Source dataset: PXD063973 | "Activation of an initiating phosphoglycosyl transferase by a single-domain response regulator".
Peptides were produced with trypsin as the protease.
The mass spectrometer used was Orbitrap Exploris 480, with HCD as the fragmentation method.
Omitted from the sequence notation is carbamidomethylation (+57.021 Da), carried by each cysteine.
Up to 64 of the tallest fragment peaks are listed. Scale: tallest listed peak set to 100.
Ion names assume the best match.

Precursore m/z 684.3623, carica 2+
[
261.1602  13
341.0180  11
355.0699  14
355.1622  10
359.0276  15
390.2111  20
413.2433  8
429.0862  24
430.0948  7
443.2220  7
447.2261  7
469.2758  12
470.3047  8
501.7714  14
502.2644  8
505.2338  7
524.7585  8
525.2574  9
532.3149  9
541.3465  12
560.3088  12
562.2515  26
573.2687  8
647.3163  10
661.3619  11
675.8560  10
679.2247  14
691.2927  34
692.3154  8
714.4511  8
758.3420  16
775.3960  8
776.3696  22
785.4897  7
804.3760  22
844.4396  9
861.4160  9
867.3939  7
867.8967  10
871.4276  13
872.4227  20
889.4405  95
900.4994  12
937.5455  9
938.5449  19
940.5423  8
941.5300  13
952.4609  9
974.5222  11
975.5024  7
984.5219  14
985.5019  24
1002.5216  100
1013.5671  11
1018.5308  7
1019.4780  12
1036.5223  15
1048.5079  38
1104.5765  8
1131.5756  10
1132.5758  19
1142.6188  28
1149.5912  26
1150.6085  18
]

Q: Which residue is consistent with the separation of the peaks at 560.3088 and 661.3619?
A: Between the peaks lies a gap of 101.0531, matching threonine (T), for which the residue mass is 101.0477.

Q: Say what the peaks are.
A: 413.2433: b4 | 560.3088: b5 | 661.3619: b6 | 775.3960: b8 | 889.4405: b9 | 1002.5216: b10 | 1149.5912: b11 | 871.4276: b9-H2O | 872.4227: b9-NH3 | 984.5219: b10-H2O | 985.5019: b10-NH3 | 1131.5756: b11-H2O | 1132.5758: b11-NH3 | 532.3149: a5 | 675.8560: parent-NH3^2+ | 447.2261: internal-IEGF

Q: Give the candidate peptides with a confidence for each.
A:
  LIEGFTGGNLFIS (99%)

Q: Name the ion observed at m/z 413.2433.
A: The ion b4 accounts for m/z 413.2433: the first 4 residues (LIEG), charge 1+.

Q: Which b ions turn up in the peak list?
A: b4, b5, b6, b8, b9, b10 and b11.

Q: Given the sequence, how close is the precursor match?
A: Computed m/z 684.3639, giving -2.4 ppm error.

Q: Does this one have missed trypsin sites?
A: Zero.